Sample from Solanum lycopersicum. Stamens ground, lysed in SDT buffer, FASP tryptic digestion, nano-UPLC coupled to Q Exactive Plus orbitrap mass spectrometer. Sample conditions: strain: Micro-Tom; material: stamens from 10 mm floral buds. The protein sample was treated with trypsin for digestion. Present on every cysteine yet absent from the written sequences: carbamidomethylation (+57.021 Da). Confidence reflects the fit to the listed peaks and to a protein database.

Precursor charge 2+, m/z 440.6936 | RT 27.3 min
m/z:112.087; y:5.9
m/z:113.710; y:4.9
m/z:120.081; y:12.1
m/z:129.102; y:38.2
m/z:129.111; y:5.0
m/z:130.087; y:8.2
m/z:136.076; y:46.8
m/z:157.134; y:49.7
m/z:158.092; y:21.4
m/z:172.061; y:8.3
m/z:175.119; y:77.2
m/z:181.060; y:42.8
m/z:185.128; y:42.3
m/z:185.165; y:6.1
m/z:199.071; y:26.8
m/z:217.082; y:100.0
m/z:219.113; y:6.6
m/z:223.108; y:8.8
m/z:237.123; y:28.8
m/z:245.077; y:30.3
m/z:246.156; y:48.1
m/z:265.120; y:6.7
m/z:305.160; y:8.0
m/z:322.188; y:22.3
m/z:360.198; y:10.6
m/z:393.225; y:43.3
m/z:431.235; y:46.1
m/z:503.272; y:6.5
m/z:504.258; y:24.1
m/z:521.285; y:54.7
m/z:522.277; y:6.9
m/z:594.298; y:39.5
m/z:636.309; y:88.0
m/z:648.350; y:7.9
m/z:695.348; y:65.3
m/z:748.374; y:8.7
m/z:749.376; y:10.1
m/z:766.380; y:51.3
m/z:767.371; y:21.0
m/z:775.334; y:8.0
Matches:
1. DEDQAFR - very strong
Modifications: none
Chemical formula: C36H53N11O15
Calculated mass: 879.3723 Da
Mass error: +0.4 ppm
Share of listed intensity explained: 44%
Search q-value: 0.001
Observed mass: 879.373 Da
Order not fixed by the main ion series: D1-E2
Explained peaks:
112.087,R-NH3 immonium
120.081,F immonium
158.092,y1-NH3
175.119,y1
217.082,a2
219.113,internal AF
245.077,b2
305.160,y2-NH3
322.188,y2
393.225,y3
503.272,y4-H2O
504.258,y4-NH3
521.285,y4
636.309,y5